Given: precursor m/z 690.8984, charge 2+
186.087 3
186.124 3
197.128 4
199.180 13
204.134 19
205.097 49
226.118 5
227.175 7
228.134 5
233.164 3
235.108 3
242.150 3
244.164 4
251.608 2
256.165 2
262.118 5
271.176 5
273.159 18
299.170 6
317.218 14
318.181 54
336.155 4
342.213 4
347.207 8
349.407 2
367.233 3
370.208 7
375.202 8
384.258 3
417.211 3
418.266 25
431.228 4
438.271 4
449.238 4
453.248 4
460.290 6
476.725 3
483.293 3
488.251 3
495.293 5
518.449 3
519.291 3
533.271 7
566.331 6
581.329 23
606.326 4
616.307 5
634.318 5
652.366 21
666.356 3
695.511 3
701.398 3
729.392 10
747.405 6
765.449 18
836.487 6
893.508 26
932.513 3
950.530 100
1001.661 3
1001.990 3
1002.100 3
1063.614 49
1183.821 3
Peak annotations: 204.134 = y2 +GK; 317.218 = y3 +L; 418.266 = y4 +T; 581.329 = y5 +Y; 652.366 = y6 +A; 765.449 = y7 +L; 836.487 = y8 +A; 893.508 = y9 +G; 950.530 = y10 +G; 1063.614 = y11 +L; 205.097 = b2 +GF; 318.181 = b3 +I; 186.124 = y2-H2O; 932.513 = y10-H2O; 186.087 = int. GGA; 199.180 = int. IL-CO; 227.175 = int. IL; 228.134 = int. LGG; 235.108 = int. AY; 242.150 = int. GAL; 256.165 = int. ALA; 299.170 = int. LGGA; 336.155 = int. AYT; 449.238 = int. LAYT
Peptide: GFILGGALAYTLGK
Estimated confidence: 0.99
Mods: none
Chemical formula: C66H105N15O17
Calculated monoisotopic mass: 1379.7813 Da
Share of listed intensity explained: 71%
Protein match: Adenine phosphoribosyltransferase (apt, Q8KFM9)
Location: 61-74
Organism: Chlorobaculum tepidum

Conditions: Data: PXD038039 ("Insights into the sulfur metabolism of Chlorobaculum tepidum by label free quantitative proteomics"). The sample was sourced from Chlorobaculum tepidum TLS. Sample conditions: material: whole cell lysate; time: 40 hours post incubation. The sample was digested using trypsin. Fragmentation mode: HCD.